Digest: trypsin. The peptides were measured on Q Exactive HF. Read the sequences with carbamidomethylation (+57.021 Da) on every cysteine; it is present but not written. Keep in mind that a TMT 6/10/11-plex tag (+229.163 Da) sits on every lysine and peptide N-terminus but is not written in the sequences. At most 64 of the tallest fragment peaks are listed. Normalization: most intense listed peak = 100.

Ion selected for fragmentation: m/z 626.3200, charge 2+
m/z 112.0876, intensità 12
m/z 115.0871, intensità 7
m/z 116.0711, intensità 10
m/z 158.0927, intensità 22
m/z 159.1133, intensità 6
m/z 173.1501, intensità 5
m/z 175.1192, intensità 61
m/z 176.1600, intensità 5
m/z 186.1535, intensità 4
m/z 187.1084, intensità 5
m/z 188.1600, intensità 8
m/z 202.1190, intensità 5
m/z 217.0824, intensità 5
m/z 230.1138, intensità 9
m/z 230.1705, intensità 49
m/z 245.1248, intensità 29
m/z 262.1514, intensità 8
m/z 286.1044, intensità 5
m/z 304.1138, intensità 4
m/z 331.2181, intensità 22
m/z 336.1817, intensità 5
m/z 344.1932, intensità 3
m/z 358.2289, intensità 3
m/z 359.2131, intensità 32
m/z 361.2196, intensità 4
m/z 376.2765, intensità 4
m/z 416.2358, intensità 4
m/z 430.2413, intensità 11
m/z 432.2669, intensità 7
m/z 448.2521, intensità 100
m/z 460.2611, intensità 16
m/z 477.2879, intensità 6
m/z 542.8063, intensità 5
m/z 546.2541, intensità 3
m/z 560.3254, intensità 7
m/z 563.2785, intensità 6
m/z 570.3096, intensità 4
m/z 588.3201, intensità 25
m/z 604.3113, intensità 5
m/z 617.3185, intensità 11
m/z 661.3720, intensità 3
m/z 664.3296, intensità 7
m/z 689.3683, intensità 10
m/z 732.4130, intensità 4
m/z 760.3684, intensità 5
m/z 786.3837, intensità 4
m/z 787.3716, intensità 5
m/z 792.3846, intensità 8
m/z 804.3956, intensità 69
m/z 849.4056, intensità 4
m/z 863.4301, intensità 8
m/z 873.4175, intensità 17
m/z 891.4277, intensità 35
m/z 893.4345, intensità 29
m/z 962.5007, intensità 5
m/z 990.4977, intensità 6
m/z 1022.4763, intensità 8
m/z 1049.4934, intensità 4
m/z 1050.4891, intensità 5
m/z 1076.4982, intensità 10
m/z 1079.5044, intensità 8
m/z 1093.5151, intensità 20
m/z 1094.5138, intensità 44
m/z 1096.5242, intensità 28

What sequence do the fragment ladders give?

Precursor m/z 626.3200 at 2+ works out to 1250.625 Da neutral mass.

Beginning at water plus a proton (19.018), read the y ions from the C-terminus:
y1 175.1192: +156.1014 = R
y2 262.1514: +87.0322 = S
y3 361.2196: +99.0682 = V
y4 448.2521: +87.0325 = S
y5 563.2785: +115.0264 = D
y6 664.3296: +101.0511 = T
y7 792.3846: +128.0550 = Q
y8 893.4345: +101.0499 = T
Last y ion to whole peptide (MH+): 358.20 = E with the terminal +229.16

The b-ion series, read from the N-terminus, with a start of 1.007 (one proton):
b1 359.2131: +358.2058 = E with the terminal +229.16
b2 460.2611: +101.0480 = T
b3 588.3201: +128.0590 = Q
b4 689.3683: +101.0482 = T
b5 804.3956: +115.0273 = D
b6 891.4277: +87.0321 = S
b7 990.4977: +99.0700 = V
What remains between the final b ion and the whole peptide (MH+, less water)? 243.12 = tentatively R + S, order unknown

The spectrum matches ETQTDSVSR, whose calculated mass is 1250.631 Da.

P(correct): 90%
Matched peaks: 112.0876 is immonium R-NH3, 158.0927 is y1-NH3, 159.1133 is SV-CO internal, 175.1192 is y1, 187.1084 is SV internal, 202.1190 is TQ-CO internal, 217.0824 is TD internal, 230.1138 is TQ internal, 230.1705 is tag ion, 245.1248 is y2-NH3, 262.1514 is y2, 286.1044 is TDS-H2O internal, 304.1138 is TDS internal, 331.2181 is a1, 344.1932 is y3-NH3, 359.2131 is b1, 361.2196 is y3, 430.2413 is y4-H2O, 432.2669 is a2, 448.2521 is y4, 460.2611 is b2, 546.2541 is y5-NH3, 560.3254 is a3, 563.2785 is y5, 570.3096 is b3-H2O, 588.3201 is b3, 617.3185 is p-H2O(2+), 661.3720 is a4, 664.3296 is y6, 689.3683 is b4, 786.3837 is b5-H2O, 787.3716 is b5-NH3, 792.3846 is y7, 804.3956 is b5, 863.4301 is a6, 873.4175 is b6-H2O, 891.4277 is b6, 893.4345 is y8, 962.5007 is a7, 990.4977 is b7